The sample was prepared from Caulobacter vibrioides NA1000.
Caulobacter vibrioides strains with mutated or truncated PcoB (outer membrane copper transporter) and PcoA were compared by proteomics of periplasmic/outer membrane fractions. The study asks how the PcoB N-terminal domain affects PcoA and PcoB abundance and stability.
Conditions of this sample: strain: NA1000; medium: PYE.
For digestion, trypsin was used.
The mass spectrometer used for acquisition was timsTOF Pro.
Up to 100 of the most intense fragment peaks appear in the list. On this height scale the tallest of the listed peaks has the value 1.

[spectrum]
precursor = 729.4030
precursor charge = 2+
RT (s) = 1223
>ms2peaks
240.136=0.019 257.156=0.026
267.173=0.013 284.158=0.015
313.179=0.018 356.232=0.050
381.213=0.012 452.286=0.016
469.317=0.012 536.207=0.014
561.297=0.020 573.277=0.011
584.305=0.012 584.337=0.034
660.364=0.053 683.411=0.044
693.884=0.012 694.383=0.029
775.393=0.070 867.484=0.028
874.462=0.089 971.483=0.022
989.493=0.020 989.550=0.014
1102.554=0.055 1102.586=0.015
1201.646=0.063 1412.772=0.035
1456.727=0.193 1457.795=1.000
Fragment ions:
  561.297 y4
  660.364 y5
  775.393 y6
  874.462 y7
  989.493 y8
  1102.586 y9
  1201.646 y10
  693.884 y11^2+
  257.156 b2
  356.232 b3
  469.317 b4
  584.337 b5
  683.411 b6
  971.483 y8-18
  240.136 b2-17
  452.286 b4-17
  1457.795 p
Likeliest peptide: AK[Carbamidomethyl]VLDVDVEKER
Confidence: more likely than not, 75%
Competing matches: other (less likely, 25%)